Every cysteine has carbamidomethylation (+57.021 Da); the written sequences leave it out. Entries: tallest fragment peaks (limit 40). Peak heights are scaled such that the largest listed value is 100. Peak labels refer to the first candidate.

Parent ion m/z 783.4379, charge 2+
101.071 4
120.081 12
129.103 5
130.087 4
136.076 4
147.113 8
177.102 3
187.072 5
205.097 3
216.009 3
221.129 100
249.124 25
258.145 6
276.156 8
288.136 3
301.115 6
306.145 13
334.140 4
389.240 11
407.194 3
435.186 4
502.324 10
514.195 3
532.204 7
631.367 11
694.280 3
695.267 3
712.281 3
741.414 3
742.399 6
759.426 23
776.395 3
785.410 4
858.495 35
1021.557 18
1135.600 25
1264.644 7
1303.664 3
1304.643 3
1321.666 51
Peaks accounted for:
a1 101.071
y1-H2O 129.103
y1-NH3 130.087
y1 147.113
y2-H2O 258.145
y2 276.156
y3 389.240
y4 502.324
Sequences that fit:
1. QLEERHLSAILEK, probability 90%
Calculated monoisotopic mass: 1564.8573 Da | Mass error: +2.5 ppm | Intensity explained: 13% | Cleavages seen: 4 of 12 | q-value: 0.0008 | Protein match: Golgb1 protein (Golgb1, B2RWW2) | Protein positions: 2470-2482 | Protein's organism: Mus musculus

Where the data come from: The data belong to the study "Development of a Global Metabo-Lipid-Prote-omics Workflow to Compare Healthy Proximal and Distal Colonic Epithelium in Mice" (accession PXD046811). Species sampled: Mus musculus. Conditions of this sample: genotype: wild type; health: healthy. The protease used was trypsin. Acquisition: HCD on Q Exactive HF-X.